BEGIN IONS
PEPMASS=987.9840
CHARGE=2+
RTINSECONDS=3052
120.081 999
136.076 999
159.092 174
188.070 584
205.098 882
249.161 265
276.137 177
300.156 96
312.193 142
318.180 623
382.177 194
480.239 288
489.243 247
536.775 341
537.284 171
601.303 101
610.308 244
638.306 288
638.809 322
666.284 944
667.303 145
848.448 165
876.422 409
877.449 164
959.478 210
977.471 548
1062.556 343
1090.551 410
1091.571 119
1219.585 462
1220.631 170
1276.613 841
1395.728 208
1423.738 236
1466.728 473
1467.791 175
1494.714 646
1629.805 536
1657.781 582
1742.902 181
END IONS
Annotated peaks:
- 120.081: F immonium
- 136.076: Y immonium
- 666.284: b6
- 205.098: y1
- 1276.613: b12
- 1494.714: b14
- 318.180: y2
- 1657.781: b15
- 977.471: b9
- 1466.728: a14
- 1219.585: b11
- 1090.551: b10
- 876.422: b8
- 1062.556: a10
- 536.775: b10-18^2+
- 638.809: b12^2+
- 480.239: b9-18^2+
- 489.243: b9^2+
- 610.308: b11^2+
- 382.177: internal-FAY
- 159.092: W immonium
- 312.193: internal-PLT
- 601.303: b11-18^2+
- 300.156: internal-IEG
Peptide call: DRSSGYPLTIEGFAYLW, probability 0.99
Formula: C93H131N21O27; Precursor error: +0.6 ppm; Intensity explained: 75%; Cleavages seen: 9 of 16; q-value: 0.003; Protein match: Heterogeneous nuclear ribonucleoprotein U-like protein 1 (HNRNPUL1, Q9BUJ2); Neutral mass: 1973.953 Da; Cleavage: one end was not made by the enzyme; Order not fixed by the main ion series: D1-Y6, P7-L8, F13-A14

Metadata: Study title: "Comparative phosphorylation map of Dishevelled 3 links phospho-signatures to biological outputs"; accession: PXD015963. The sample under study is from Homo sapiens. Proteolysis was carried out with trypsin. Instrument: LTQ Orbitrap Elite (fragmentation by HCD).